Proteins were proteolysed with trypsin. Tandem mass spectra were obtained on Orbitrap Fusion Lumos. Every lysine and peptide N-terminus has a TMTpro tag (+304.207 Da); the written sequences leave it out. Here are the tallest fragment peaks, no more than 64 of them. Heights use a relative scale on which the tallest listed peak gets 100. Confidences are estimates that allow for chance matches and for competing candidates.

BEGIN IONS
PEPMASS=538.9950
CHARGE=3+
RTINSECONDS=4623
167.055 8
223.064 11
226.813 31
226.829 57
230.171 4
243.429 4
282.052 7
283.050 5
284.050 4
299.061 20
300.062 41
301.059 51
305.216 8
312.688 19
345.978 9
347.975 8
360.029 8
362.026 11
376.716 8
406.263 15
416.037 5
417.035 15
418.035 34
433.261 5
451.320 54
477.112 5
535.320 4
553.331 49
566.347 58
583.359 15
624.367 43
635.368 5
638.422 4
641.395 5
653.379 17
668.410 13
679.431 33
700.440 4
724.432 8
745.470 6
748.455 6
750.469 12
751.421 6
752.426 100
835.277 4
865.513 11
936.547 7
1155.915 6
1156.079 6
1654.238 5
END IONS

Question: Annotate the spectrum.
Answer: 451.320 = y1, 566.347 = y2, 679.431 = y3, 750.469 = y4, 406.263 = b1, 553.331 = b2, 624.367 = b3, 752.426 = b4, 865.513 = b5, 936.547 = b6, 535.320 = b2-H2O, 724.432 = a4, 305.216 = intact tag

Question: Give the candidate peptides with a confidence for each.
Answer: TFAQLALDK
Chance of being right: 0.99

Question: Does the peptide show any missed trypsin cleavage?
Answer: No site was missed.

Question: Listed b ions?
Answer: b1, b2, b3, b4, b5 and b6.

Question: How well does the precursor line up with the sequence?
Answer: Referenced to the computed m/z of 538.9952, the error is -0.4 ppm.